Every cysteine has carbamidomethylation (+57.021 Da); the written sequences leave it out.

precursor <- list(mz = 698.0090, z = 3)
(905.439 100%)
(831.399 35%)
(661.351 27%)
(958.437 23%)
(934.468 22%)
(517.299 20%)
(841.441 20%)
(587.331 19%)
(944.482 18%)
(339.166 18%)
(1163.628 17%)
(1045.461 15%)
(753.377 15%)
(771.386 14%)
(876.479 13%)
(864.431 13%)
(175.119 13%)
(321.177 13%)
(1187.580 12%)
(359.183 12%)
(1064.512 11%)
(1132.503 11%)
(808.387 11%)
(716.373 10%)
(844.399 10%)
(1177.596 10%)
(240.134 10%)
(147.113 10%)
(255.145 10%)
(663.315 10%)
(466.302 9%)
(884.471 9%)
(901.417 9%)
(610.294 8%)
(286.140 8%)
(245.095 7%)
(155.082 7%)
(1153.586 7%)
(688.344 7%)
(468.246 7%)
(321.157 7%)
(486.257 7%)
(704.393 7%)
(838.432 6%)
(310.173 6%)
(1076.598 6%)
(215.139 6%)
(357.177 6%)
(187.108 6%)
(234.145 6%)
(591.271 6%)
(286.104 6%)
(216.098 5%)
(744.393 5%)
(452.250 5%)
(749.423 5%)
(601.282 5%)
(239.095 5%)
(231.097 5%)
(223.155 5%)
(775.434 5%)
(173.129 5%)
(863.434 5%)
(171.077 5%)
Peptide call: EKEVDGLLTSDPM(+15.99)GSPVSSK
Match confidence: 99%
Lower-ranked matches: -
Mods: oxidation on M13; Molecular formula: C87H146N22O35S; Share of listed intensity explained: 40%; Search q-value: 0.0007; Protein's organism: Mus musculus; Residues the ladder does not order: E1-V4, G6-L7, T9-D11, G14-S15, P16-V17
Annotated peaks: 147.113 [y1], 234.145 [y2], 321.177 [y3], 517.299 [y5], 661.351 [y7], 808.387 [y8], 905.439 [y9], 486.257 [b4], 601.282 [b5], 771.386 [b7], 884.471 [b8], 1187.580 [b11], 744.393 [y8-CH4SO], 841.441 [y9-CH4SO], 240.134 [b2-H2O], 468.246 [b4-H2O], 753.377 [b7-H2O], 286.140 [internal-DGL]

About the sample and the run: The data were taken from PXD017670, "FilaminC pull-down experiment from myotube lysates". The study covers Homo sapiens and Mus musculus. Sample details: strain: C2 myotubes; material: myotube lysate pull-down eluate (gel band). Digested with trypsin. The instrument used was Q Exactive. Multiply charged fragments may be listed at their singly charged m/z, since the data were charge-deconvoluted.